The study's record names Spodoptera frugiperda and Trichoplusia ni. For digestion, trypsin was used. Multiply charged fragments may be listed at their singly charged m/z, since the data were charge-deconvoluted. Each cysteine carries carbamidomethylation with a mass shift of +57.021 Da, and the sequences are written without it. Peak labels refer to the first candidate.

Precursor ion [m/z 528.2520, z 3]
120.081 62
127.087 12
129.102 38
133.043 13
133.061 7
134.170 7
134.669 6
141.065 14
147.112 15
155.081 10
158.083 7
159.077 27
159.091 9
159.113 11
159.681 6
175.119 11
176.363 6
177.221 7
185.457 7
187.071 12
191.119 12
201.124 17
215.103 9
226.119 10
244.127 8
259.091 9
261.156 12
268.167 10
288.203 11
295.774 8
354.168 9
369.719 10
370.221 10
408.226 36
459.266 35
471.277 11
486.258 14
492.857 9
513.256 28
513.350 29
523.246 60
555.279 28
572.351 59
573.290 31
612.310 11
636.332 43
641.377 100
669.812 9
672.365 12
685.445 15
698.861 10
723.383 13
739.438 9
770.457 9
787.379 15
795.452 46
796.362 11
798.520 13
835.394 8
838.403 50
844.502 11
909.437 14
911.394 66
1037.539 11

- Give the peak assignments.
  y1 +K at 147.11, y2 +N at 261.16, y3 +F at 408.23, y4 +D at 523.25, y5 +L at 636.33, y6 +C at 796.36, y7 +D at 911.39, b2 +KD at 244.13, b4 +EI at 486.26, b5 +S at 573.29, b6 +V at 672.37, b7 +D at 787.38, y1-H2O at 129.10, b2-H2O at 226.12, b5-H2O at 555.28, F immonium at 120.08, C(cam) immonium at 133.04

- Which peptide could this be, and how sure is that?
  #1 KDEISVDCLDFNK, probability 99%

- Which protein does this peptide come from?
  Serine/threonine-protein phosphatase 2A 55 kDa regulatory subunit B (LOC118270223, A0A9R0DVN8, Spodoptera frugiperda), residues 459 to 471; number of other genes with the same peptide: 2.

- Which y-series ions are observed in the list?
  y1, y2, y3, y4, y5, y6 and y7.

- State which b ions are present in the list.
  b2, b4, b5, b6 and b7.